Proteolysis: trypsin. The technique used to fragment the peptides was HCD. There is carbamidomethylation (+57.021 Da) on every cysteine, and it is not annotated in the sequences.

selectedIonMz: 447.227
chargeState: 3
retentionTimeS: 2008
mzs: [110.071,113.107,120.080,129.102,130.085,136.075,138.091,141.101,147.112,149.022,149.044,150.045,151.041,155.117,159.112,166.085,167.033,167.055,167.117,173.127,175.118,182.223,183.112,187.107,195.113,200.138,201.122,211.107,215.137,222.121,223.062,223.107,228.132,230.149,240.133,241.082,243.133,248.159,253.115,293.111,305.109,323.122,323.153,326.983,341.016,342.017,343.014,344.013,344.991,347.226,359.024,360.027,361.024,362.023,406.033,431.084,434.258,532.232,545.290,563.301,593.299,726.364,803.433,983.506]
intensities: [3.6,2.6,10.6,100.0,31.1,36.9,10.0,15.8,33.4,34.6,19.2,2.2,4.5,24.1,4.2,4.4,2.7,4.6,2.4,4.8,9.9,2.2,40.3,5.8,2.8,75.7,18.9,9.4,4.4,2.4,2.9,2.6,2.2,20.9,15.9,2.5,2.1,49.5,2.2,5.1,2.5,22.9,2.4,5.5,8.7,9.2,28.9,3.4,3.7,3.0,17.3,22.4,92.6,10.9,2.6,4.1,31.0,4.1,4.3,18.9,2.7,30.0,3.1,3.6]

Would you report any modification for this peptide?
No, nothing to report.

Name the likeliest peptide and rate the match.
NLEEKYESVTK, 0.99

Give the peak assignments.
y1-H2O+ 129.10
y1-NH3+ 130.09
immonium Y 136.08
y1+ 147.11
a2+ 200.14
b2-NH3+ 211.11
b2+ 228.13
y2-H2O+ 230.15
y2+ 248.16
y3+ 347.23
y4+ 434.26
y5-H2O+ 545.29
y5+ 563.30
y6+ 726.36
y8+ 983.51

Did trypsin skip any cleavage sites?
1 altogether: after K5.

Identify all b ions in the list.
b2.

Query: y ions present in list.
y1, y2, y3, y4, y5, y6 and y8.